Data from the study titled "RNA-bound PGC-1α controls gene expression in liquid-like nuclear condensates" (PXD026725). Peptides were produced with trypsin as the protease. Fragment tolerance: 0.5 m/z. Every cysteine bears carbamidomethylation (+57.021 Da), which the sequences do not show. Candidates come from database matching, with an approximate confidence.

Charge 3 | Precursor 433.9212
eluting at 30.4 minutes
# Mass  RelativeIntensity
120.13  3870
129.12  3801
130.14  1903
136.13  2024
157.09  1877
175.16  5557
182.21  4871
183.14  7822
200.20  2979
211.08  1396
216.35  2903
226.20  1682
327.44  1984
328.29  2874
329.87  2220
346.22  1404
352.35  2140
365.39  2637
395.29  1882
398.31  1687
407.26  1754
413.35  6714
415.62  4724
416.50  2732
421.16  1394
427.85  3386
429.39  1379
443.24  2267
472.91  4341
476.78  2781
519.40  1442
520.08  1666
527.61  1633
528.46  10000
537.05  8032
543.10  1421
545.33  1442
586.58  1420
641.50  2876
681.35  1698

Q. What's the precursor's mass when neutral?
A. With 1.00728 as the proton mass, (m/z − 1.00728) × 3 = 1298.742 Da.

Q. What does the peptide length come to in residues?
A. 11 residues.

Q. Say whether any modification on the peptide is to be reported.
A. No modification to report.

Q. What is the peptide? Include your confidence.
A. QVQNTAITLRR, almost certain, 99%

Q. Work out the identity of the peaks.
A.
y1+: 175.16
y4+: 545.33
y5++: 329.87
y6++: 365.39
y7++: 415.62
y8++: 472.91
y9++: 537.05
y10++: 586.58
y1-H2O+: 157.09
b2-NH3+: 211.08
a2+: 200.20
a3+: 328.29
parent-H2O+++: 427.85